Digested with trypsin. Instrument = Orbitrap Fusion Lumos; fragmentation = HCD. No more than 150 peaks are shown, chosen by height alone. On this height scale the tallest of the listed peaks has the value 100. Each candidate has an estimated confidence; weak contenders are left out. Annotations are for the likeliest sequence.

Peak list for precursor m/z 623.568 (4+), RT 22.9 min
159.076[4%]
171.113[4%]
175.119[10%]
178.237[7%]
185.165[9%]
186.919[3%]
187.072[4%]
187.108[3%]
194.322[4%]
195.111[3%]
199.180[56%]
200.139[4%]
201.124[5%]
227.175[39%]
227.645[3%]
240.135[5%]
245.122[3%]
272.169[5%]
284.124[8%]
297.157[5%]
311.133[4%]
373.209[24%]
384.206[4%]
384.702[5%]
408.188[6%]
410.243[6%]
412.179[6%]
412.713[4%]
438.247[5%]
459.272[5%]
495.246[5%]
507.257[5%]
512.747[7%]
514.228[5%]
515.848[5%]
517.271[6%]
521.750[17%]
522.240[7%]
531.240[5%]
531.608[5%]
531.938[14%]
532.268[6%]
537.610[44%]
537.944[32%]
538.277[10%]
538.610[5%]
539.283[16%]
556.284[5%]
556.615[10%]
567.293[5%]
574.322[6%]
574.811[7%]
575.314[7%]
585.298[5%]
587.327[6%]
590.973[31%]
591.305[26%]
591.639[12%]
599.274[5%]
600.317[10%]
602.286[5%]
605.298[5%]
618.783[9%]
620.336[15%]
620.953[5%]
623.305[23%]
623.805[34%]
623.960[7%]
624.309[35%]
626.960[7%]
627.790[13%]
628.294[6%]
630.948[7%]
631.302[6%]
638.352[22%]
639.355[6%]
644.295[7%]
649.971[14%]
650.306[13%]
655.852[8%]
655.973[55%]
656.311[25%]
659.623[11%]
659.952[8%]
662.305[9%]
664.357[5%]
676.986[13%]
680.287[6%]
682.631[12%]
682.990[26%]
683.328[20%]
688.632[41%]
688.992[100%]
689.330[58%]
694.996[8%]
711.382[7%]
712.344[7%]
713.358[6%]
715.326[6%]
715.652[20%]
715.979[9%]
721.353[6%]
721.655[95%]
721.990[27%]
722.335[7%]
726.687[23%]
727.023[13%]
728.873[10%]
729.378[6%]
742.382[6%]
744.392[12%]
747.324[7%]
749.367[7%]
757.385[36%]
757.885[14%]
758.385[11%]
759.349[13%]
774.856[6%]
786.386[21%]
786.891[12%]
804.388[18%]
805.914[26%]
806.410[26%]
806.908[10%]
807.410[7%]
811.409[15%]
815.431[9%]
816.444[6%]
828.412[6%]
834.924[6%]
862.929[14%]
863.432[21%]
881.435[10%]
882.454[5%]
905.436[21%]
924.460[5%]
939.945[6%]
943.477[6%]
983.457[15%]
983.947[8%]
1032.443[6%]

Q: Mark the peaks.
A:
mz,ion
373.209,y3
187.108,y3²⁺
744.392,y7
600.317,y11²⁺
664.357,y12²⁺
728.873,y13²⁺
757.385,y14²⁺
805.914,y15²⁺
537.610,y15³⁺
556.615,y16³⁺
862.929,y17²⁺
297.157,b3
410.243,b4
539.283,b5
638.352,b6
384.206,b7²⁺
412.713,b8²⁺
881.435,b9
556.284,y10-NH3²⁺
655.852,y12-NH3²⁺
620.336,b6-H2O
863.432,b9-H2O
284.124,internal-PGE
537.944,y15³⁺+i
538.277,y15³⁺+2i
538.610,y15³⁺+3i
639.355,b6+i
729.378,y13²⁺+i
757.885,y14²⁺+i
758.385,y14²⁺+2i
806.410,y15²⁺+i
806.908,y15²⁺+2i
807.410,y15²⁺+3i

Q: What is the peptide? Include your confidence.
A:
#1 [-17.0265]-QGKLEVEGGPGEQAQQKGEGKPEK (99%)

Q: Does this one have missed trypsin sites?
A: Uncut after K3 and K17; total 2.

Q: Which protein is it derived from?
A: Transcription elongation factor A protein-like 5 (Tceal5, Q8CCT4), residues 44 to 67.